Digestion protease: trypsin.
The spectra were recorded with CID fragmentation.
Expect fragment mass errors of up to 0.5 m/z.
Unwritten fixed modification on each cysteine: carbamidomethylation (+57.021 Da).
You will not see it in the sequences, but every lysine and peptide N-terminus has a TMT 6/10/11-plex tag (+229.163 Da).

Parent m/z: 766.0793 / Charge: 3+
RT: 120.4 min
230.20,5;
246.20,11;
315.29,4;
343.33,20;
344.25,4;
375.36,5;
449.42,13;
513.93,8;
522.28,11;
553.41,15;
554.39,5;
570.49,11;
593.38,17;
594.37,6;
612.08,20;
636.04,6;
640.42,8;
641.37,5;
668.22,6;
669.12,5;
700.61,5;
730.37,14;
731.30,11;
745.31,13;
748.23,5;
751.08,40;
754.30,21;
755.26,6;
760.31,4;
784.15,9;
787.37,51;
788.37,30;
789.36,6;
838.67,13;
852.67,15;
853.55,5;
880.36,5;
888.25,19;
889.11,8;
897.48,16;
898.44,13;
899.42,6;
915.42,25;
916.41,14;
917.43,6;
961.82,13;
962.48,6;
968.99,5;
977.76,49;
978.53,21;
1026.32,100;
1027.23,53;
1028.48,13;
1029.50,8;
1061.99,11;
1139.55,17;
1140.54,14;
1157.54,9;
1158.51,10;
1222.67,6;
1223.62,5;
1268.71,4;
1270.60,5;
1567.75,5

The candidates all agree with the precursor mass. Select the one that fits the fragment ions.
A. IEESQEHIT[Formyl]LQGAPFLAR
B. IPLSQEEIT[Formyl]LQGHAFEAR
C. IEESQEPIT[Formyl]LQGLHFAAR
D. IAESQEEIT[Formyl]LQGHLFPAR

Candidate B. Matching b and y ions: 6 for A, 24 for B, 7 for C and 6 for D.

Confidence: strong, 90%
Interpreted peaks: 246.20 -> y2 | 315.29 -> a1 | 343.33 -> b1 | 449.42 -> b6++ or y8-H2O++ | 522.28 -> y4 | 553.41 -> b3 | 554.39 -> b3 M+1 | 570.49 -> y10-H2O++ or b8++ | 593.38 -> y5 | 594.37 -> y5 M+1 | 636.04 -> y11++ | 640.42 -> b4 | 700.61 -> y12++ | 730.37 -> y6 | 760.31 -> precursor-H2O+++ | 784.15 -> b12++ | 787.37 -> y7 | 788.37 -> y7 M+1 | 852.67 -> b13++ | 888.25 -> b14++ | 897.48 -> b6 | 915.42 -> y8 | 916.41 -> y8 M+1 | 961.82 -> b15++ | 977.76 -> y17++ | 1026.32 -> b16++ | 1061.99 -> b17++ | 1139.55 -> b8 or y10-H2O | 1157.54 -> y10 | 1268.71 -> b9 | 1270.60 -> y11